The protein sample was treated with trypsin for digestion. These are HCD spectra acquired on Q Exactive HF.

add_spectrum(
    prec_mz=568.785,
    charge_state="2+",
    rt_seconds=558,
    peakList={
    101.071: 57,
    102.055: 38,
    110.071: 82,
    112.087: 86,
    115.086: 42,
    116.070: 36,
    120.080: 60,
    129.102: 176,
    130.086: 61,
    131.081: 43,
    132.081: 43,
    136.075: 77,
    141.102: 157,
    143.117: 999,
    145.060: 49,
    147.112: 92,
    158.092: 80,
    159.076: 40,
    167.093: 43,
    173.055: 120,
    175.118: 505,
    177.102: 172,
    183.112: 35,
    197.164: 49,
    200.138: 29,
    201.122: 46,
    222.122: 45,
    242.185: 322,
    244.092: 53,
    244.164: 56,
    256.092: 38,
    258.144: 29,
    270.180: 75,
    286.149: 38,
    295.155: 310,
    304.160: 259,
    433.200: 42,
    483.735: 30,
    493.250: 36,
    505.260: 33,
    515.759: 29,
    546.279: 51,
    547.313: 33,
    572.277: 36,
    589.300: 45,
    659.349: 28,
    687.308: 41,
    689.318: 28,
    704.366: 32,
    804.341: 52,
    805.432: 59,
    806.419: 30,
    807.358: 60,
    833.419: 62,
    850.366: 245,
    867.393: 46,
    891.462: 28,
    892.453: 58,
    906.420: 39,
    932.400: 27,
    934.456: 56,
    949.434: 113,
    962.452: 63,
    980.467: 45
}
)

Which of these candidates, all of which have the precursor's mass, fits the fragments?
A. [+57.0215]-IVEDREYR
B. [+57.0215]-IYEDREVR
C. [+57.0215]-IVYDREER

Candidate C. Ion types: b and y; matched: 5 for A, 3 for B and 11 for C.

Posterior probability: 0.90
What each peak is:
Imm-E: 102.06
Imm-R-NH3: 112.09
Imm-Y: 136.08
a1: 143.12
y1-NH3: 158.09
y1: 175.12
a2: 242.19
b2: 270.18
y2-H2O: 286.15
y4++: 295.16
y2: 304.16
y3: 433.20
y7++: 483.74
y4-NH3: 572.28
y4: 589.30
y5-NH3: 687.31
b5: 704.37
b6: 833.42
y6-NH3: 850.37
y6: 867.39
a7: 934.46
y7-NH3: 949.43
b7: 962.45